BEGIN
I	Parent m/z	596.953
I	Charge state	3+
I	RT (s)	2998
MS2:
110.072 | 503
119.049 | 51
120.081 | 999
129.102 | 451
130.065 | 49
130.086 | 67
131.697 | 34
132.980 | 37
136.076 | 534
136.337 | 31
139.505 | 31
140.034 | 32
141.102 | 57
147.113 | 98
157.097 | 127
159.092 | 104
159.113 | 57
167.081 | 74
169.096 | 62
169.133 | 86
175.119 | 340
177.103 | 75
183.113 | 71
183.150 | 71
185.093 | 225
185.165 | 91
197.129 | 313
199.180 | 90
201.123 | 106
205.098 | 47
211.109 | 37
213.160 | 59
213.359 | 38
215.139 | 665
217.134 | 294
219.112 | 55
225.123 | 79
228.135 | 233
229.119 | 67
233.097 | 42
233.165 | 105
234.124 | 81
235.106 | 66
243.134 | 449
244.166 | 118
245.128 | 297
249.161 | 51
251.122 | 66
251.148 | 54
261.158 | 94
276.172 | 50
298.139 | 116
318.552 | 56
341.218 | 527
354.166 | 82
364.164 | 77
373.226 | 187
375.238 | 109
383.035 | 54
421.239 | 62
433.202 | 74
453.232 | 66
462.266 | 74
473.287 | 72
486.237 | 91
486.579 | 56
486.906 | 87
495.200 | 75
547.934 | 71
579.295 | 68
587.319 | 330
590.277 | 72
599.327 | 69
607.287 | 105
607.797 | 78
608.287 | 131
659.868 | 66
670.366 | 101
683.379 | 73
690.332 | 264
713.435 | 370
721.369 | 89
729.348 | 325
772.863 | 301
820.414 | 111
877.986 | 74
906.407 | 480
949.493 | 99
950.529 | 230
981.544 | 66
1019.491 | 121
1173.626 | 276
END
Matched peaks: immonium H = 110.072 | immonium F = 120.081 | y1 = 175.119 | a2 = 217.134 | b2 = 245.128 | y4 = 486.237 | y15+++ = 547.934 | y11++ = 607.287 | y6 = 690.332 | y13++ = 729.348 | y14++ = 772.863 | y8 = 906.407 | y9 = 1019.491
Possible identities:
1. FPSPFGHLSEGFSHSR [0.99]
Modified residues: none | Matched intensity: 30% | Bond coverage: 9 of 15 | Species: Homo sapiens | Measured neutral mass: 1787.837 Da | Order not fixed by the main ion series: P4-F5, G6-H7, S9-E10, G11-F12, S13-S15

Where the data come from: Source species: Homo sapiens. The peptide ions were fragmented by HCD.